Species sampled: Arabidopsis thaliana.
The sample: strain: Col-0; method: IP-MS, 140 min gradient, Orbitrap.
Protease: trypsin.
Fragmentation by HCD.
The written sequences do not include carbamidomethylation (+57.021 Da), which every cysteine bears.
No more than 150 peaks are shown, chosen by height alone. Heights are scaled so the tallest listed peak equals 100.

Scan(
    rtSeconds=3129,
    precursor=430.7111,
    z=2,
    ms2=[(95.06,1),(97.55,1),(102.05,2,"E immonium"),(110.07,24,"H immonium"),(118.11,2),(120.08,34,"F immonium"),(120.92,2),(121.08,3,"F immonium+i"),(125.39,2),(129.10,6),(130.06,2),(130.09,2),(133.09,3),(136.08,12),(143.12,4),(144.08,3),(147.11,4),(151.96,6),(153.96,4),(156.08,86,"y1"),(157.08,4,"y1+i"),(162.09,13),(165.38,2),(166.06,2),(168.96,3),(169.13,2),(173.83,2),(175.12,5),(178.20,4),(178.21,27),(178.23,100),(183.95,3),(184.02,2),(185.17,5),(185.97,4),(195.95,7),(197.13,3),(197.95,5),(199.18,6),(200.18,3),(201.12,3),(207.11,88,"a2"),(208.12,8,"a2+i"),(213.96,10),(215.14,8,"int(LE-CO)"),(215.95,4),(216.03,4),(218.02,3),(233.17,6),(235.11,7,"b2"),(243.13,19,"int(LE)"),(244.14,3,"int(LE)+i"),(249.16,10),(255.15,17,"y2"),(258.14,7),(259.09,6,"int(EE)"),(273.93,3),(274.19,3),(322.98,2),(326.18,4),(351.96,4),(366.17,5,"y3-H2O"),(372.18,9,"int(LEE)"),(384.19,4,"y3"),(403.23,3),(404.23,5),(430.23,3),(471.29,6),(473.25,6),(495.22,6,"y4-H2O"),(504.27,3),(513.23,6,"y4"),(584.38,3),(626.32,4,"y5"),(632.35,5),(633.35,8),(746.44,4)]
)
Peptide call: SFLEEVH (prob. 0.95)
Theoretical neutral mass: 859.4076 Da
Mass error: +0.1 ppm
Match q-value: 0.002
Measured neutral mass: 859.408 Da